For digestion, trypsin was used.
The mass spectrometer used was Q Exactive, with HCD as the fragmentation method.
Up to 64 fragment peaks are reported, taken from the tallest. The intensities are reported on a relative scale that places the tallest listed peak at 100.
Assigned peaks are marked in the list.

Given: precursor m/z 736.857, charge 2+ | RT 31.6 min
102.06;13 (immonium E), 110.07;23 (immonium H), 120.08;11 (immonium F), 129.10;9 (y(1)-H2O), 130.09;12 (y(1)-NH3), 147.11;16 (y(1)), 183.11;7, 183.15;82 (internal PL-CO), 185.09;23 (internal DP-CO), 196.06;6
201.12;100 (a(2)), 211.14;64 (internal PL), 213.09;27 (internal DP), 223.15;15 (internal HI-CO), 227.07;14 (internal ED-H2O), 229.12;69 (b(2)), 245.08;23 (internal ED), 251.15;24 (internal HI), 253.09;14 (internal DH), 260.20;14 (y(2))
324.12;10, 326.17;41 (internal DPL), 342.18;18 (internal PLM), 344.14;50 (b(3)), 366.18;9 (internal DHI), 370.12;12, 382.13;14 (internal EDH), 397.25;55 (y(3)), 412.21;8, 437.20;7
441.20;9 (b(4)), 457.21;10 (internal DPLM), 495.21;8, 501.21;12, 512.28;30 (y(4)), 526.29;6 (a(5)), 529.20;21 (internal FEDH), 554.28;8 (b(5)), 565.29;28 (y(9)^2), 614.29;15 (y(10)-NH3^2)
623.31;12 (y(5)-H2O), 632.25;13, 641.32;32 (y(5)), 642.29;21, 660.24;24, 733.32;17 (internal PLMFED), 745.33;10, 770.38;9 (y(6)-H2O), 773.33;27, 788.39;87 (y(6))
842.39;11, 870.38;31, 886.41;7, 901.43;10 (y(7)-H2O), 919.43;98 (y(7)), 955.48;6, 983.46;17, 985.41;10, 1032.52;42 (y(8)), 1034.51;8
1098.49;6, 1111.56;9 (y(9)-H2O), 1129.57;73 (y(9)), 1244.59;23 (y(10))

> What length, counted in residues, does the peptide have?
12 residues in total.

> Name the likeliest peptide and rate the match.
1. VEDPLMFEDHIK	near certain